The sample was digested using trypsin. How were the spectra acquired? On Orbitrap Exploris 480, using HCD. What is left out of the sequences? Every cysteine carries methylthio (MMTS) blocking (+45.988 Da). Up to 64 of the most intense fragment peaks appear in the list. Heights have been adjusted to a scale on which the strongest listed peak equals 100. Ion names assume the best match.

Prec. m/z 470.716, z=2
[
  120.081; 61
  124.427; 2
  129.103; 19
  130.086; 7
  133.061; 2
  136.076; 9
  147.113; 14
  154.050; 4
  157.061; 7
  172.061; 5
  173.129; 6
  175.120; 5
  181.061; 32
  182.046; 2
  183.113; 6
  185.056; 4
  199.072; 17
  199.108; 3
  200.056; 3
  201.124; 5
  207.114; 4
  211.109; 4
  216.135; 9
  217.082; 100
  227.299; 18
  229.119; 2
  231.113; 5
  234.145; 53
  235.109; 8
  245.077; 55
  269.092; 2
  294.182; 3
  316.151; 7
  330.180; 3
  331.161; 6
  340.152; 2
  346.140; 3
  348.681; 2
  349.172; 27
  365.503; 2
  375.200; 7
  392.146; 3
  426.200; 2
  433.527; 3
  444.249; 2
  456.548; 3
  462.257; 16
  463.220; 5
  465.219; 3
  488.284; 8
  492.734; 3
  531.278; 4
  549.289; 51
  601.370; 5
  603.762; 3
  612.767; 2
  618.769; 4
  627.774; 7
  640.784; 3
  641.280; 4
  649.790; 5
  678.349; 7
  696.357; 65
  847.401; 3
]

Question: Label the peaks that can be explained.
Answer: 120.081: imm. F; 129.103: y1-18; 130.086: y1-17; 147.113: y1; 173.129: internal-SL-28; 183.113: internal-SL-18; 201.124: internal-SL; 207.114: internal-FS-28; 216.135: y2-18; 217.082: a2; 229.119: internal-LD; 234.145: y2; 235.109: internal-FS; 245.077: b2; 316.151: internal-SLD; 331.161: y3-18; 348.681: y6(2+); 349.172: y3; 392.146: b3; 444.249: y4-18; 462.257: y4; 463.220: internal-FSLD; 531.278: y5-18; 549.289: y5; 678.349: y6-18; 696.357: y6

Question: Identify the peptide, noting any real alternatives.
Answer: DEFSLDSK (confidence 99%)